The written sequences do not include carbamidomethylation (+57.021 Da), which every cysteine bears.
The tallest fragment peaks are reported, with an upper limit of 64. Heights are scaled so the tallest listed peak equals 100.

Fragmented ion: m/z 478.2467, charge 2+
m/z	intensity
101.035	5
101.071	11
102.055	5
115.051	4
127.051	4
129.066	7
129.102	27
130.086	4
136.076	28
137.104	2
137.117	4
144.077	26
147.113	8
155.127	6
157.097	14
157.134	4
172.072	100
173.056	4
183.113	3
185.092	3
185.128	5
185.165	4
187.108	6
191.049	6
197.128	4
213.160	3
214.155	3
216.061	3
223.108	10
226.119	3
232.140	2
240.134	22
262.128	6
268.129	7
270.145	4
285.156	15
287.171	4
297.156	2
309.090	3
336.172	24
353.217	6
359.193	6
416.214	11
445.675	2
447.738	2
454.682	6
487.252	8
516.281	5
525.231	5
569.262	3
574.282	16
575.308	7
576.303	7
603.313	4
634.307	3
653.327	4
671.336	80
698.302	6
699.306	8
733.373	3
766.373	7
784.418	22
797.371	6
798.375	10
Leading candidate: [Carbamyl]-QLPSAGPDK
Assignment confidence: almost certain
Next best: none
Mods: carbamylation on the N-terminus
Chemical formula: C40H66N12O15
Matched intensity: 62%
Cleavages seen: 7 of 8
Taxon: Homo sapiens
Precursor neutral mass: 954.479 Da
What each peak is:
- 147.113: y1
- 359.193: y3
- 416.214: y4
- 487.252: y5
- 574.282: y6
- 671.336: y7
- 336.172: y7^2+
- 784.418: y8
- 172.072: b1
- 285.156: b2
- 129.102: y1-H2O
- 130.086: y1-NH3
- 653.327: y7-H2O
- 268.129: b2-NH3
- 144.077: a1
- 129.066: AG internal
- 157.097: PS-CO internal
- 185.092: PS internal
- 226.119: AGP internal
- 525.231: PSAGPD internal
- 101.071: Q immonium

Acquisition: organism=Homo sapiens. Proteins were proteolysed with trypsin. Fragmented using HCD.